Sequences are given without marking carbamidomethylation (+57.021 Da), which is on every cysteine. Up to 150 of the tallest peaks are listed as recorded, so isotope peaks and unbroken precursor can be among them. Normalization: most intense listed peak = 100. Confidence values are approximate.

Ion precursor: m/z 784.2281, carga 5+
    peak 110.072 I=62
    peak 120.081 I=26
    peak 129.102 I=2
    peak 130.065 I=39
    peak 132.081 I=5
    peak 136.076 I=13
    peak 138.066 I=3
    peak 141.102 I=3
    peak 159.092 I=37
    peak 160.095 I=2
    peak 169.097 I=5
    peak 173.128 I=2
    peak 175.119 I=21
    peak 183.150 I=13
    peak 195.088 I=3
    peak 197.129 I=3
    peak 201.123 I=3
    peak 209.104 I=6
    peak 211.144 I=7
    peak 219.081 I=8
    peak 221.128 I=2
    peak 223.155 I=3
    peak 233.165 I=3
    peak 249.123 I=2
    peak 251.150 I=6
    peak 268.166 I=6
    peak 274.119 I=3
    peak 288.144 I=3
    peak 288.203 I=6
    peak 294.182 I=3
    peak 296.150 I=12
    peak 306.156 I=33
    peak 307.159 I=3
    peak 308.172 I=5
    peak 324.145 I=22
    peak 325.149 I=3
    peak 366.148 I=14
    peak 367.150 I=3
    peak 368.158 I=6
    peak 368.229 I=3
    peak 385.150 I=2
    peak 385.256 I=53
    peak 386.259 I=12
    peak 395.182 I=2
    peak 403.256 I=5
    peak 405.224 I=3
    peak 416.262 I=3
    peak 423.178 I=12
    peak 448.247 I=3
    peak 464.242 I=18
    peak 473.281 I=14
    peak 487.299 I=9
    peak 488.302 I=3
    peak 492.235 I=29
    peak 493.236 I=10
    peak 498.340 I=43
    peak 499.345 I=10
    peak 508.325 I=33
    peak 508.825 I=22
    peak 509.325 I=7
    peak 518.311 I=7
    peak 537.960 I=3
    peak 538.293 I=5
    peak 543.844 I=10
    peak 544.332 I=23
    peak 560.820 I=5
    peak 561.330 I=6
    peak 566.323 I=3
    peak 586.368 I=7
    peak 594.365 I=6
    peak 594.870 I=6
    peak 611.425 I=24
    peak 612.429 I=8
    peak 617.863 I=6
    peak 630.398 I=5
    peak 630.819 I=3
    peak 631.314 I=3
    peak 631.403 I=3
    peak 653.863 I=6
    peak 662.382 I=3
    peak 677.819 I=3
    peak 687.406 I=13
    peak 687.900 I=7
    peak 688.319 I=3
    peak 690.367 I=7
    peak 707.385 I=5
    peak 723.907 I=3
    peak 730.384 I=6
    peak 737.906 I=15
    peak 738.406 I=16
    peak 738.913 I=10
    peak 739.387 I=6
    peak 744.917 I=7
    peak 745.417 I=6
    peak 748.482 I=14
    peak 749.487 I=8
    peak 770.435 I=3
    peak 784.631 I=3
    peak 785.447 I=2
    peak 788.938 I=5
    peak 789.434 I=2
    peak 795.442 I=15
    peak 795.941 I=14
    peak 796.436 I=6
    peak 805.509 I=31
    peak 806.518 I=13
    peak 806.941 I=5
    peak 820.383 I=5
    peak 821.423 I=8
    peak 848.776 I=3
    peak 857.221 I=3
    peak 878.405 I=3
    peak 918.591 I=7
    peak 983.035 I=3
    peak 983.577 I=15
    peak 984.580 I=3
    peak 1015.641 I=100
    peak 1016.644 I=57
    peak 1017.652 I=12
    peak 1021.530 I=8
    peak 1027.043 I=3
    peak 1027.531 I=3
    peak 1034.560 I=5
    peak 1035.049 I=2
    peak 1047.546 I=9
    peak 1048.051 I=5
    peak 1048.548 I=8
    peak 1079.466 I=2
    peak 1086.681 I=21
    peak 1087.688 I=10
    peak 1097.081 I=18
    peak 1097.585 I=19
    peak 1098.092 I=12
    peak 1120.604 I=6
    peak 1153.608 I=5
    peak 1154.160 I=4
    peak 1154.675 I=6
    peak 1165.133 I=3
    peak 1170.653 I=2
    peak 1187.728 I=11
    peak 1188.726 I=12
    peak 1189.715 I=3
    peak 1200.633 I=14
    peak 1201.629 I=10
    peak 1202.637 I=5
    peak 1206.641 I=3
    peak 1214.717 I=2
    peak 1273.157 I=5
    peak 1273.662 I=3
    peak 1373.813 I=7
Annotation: 175.119: y1, 288.203: y2, 385.256: y3, 498.340: y4, 611.425: y5, 748.482: y6, 805.509: y7, 403.256: y7 2+, 918.591: y8, 1015.641: y9, 508.325: y9 2+, 1086.681: y10, 543.844: y10 2+, 1187.728: y11, 594.365: y11 2+, 1373.813: y12, 687.406: y12 2+, 744.917: y13 2+, 795.442: y14 2+, 983.035: y17 2+, 1047.546: y18 2+, 1097.081: y19 2+, 169.097: b2, 306.156: b3, 492.235: b4, 737.906: b13 2+, 537.960: b14 3+, 848.776: b22 3+, 368.229: y3-NH3, 288.144: b3-H2O, 141.102: a2, 464.242: a4, 183.150: int PL-CO, 195.088: int GH, 209.104: int AH, 211.144: int PL, 223.155: int IH-CO, 251.150: int IH, 268.166: int PIG, 296.150: int HW-CO, 308.172: int IGH, 324.145: int HW, 395.182: int AHW, 405.224: int PIGH, 518.311: int PIGHI, 110.072: immonium H, 120.081: immonium F, 159.092: immonium W, 160.095: immonium W iso1, 307.159: b3 iso1, 325.149: int HW iso1, 386.259: y3 iso1, 493.236: b4 iso1, 499.345: y4 iso1, 508.825: y9 2+ iso1, 509.325: y9 2+ iso2, 538.293: b14 3+ iso1, 594.870: y11 2+ iso1, 612.429: y5 iso1, 738.406: b13 2+ iso1, 738.913: b13 2+ iso2, 745.417: y13 2+ iso1, 749.487: y6 iso1, 795.941: y14 2+ iso1, 796.436: y14 2+ iso2, 806.518: y7 iso1, 1016.644: y9 iso1, 1017.652: y9 iso2, 1048.051: y18 2+ iso1, 1048.548: y18 2+ iso2, 1087.688: y10 iso1, 1097.585: y19 2+ iso1, 1098.092: y19 2+ iso2, 1188.726: y11 iso1
Peptide call: PAHWPLPRPTAIHHIVEDFLTDWTAPIGHILPLR - 0.99
Modified residues: none
Elemental formula: C186H278N50O44
Precursor mass error: -0.3 ppm
Matched intensity: 72%
Bond coverage: 22 of 33
Neutral mass: 3916.104 Da

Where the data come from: Sample from Homo sapiens. Digestion enzyme: trypsin. Note that fragmentation was by HCD.